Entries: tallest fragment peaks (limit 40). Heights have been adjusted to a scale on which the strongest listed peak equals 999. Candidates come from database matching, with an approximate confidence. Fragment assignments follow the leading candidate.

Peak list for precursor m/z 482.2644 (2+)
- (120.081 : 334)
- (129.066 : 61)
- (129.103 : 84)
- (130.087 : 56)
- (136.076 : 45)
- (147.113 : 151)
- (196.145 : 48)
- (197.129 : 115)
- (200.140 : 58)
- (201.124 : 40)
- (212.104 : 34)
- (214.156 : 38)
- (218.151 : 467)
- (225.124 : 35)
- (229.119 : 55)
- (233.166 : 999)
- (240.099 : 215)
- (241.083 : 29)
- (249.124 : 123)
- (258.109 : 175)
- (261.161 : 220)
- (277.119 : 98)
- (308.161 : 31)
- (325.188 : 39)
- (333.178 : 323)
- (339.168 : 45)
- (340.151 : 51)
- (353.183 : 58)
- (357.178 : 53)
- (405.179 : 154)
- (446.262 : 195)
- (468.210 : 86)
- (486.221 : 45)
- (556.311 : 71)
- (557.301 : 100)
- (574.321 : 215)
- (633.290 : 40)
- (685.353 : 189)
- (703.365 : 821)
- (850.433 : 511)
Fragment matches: 147.11 y1, 218.15 y2, 333.18 y3, 446.26 y4, 574.32 y5, 703.37 y6, 850.43 y7, 261.16 b2, 129.10 y1-H2O, 130.09 y1-NH3, 200.14 y2-H2O, 201.12 y2-NH3, 556.31 y5-H2O, 685.35 y6-H2O, 233.17 a2, 229.12 internal ID, 240.10 internal EQ-H2O, 249.12 internal FE-CO, 258.11 internal EQ, 277.12 internal FE, 357.18 internal QID, 405.18 internal FEQ, 486.22 internal EQID, 120.08 immonium F
Interpretation: LFEQIDAK
Match confidence: high
Modified residues: none; Theoretical neutral mass: 962.5073 Da; Share of listed intensity explained: 87%; Bonds covered: 7 of 7; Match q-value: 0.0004; Protein: Cytosolic nonspecific dipeptidase (MGAL_10B086191, A0A8B6FDT4); Position in protein: 60-67; Taxon: Mytilus galloprovincialis; Residues the ladder does not order: none

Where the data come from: Sample species: Mytilus galloprovincialis. The digesting enzyme was trypsin. Acquisition was done on LTQ Orbitrap Velos.